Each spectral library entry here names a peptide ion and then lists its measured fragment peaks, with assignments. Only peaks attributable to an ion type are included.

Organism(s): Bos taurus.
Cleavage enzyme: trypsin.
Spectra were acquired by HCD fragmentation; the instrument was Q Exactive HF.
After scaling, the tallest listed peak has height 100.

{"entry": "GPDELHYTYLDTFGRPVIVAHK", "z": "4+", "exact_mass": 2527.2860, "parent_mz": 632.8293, "moz": [147.112, 155.081, 185.165, 201.122, 213.087, 213.158, 217.084, 229.120, 251.150, 266.159, 270.108, 284.173, 457.207, 488.806, 562.340, 603.859, 612.864, 613.365, 628.322, 661.365, 661.867, 670.383, 673.029, 726.916, 792.075, 808.450, 858.972, 940.510, 1056.588, 1076.470], "int": [38, 24, 28, 17, 20, 13, 13, 16, 22, 16, 27, 13, 15, 20, 22, 15, 63, 67, 19, 23, 27, 100, 19, 42, 76, 23, 23, 36, 21, 28], "label": ["y1", "b2", "int. VI-CO", "int. LD-CO", "int. PD", "int. VI", "int. DT", "int. LD", "int. LH", "y2-H2O", "b3", "y2", "b8++", "y9++", "y10++", "y11-H2O++", "y11++", "y11++ M+1", "p-H2O++++", "y12-H2O++", "y12-NH3++", "y12++", "y17+++", "y13++", "y20+++", "y14++", "y15++", "y16++", "y18-H2O++", "b9"]}
Estimated probability: 0.99

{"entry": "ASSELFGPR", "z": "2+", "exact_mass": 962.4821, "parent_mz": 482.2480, "moz": [159.077, 175.119, 228.098, 255.145, 272.170, 329.192, 394.207, 459.241, 476.264, 589.348, 718.385, 805.417, 892.445], "int": [25, 27, 14, 21, 17, 51, 13, 12, 100, 58, 47, 78, 17], "label": ["b2", "y1", "b3-H2O", "y2-NH3", "y2", "y3", "y7-H2O++", "y4-NH3", "y4", "y5", "y6", "y7", "y8"]}
Estimated probability: 0.99